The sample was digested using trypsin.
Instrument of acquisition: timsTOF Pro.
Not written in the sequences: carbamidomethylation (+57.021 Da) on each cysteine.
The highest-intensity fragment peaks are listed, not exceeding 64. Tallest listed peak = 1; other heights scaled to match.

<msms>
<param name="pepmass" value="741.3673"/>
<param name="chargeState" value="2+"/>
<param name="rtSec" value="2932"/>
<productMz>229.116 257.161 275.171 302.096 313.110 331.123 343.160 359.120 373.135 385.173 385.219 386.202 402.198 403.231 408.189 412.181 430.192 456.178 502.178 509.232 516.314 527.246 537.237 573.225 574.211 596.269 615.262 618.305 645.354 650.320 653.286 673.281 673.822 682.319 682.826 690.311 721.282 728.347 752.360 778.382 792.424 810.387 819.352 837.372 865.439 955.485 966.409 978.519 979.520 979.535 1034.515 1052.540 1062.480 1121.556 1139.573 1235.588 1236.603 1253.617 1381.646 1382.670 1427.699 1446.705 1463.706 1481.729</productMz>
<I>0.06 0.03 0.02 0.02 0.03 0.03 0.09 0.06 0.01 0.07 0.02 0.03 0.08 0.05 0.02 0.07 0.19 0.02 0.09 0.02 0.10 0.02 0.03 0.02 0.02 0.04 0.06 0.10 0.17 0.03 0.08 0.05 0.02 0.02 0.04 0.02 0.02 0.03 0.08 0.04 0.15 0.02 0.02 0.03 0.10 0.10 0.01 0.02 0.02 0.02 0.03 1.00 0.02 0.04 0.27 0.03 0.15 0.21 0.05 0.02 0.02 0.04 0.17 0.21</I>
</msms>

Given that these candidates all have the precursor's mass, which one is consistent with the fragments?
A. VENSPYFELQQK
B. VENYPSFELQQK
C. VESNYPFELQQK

Option: A; peptide: VENSPYFELQQK. Matched b and y ions stand at 17 for A, 13 for B and 13 for C.

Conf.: very high, 99%
Interpreted peaks: 229.116 b2; 257.161 y2-H2O; 275.171 y2; 331.123 internal ENS; 343.160 b3; 385.219 y3-H2O; 386.202 y3-NH3; 402.198 a4; 403.231 y3; 408.189 internal PYF; 412.181 b4-H2O; 430.192 b4; 509.232 b5-H2O; 516.314 y4; 527.246 b5; 537.237 internal PYFE; 618.305 y10-H2O 2+; 645.354 y5; 650.320 internal PYFEL; 673.281 b6-NH3; 682.826 y11-H2O 2+; 690.311 b6; 778.382 internal PYFELQ; 792.424 y6; 837.372 b7; 955.485 y7; 966.409 b8; 1052.540 y8; 1062.480 b9-NH3; 1121.556 y9-H2O; 1139.573 y9; 1235.588 y10-H2O; 1236.603 y10-NH3; 1253.617 y10; 1382.670 y11; 1481.729 precursor
Likely co-fragmented peptide: DADAEIIVGGNYDK (2+, m/z 740.35): 302.096 b3; 373.135 b4; 502.178 b5; 596.269 y5; 615.262 b6; 653.286 y6; 728.347 b7; 752.360 y7; 865.439 y8; 978.519 y9